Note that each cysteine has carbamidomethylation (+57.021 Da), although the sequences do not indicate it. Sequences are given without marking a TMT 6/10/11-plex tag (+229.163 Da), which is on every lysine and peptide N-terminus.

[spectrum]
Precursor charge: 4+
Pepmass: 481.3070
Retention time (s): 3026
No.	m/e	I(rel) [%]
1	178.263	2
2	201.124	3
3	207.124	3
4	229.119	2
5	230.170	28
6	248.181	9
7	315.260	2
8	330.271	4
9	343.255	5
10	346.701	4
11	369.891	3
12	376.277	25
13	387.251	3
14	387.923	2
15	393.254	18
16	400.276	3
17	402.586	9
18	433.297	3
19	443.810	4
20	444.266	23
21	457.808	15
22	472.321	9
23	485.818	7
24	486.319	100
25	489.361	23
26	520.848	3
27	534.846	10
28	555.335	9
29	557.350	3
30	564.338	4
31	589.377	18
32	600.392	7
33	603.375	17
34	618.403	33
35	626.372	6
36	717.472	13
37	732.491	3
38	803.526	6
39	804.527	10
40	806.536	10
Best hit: VDLKGPHVELK (99%)
Calculated mass: 1921.1969 Da | Precursor mass error: +1.0 ppm | Intensity explained: 67% | Cleavages seen: 9 of 10 | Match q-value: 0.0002 | Measured neutral mass: 1921.199 Da
Ion assignments:
* 376.277 = y1
* 489.361 = y2
* 618.403 = y3
* 717.472 = y4
* 444.266 = b2
* 557.350 = b3
* 457.808 = b4(2+)
* 486.319 = b5(2+)
* 534.846 = b6(2+)
* 603.375 = b7(2+)
* 402.586 = b7(3+)
* 600.392 = y3-H2O
* 201.124 = internal DL-CO
* 229.119 = internal DL
* 230.170 = intact tag

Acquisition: In terms of species, the sample is from Cricetulus griseus. Recorded for this sample: tmt channels: CHO-K1-IgG cells, CHL-YN-IgG cells, lung tissue (triplicates); fraction: 12. The digest was prepared with trypsin. Acquired on Orbitrap Fusion Lumos with HCD.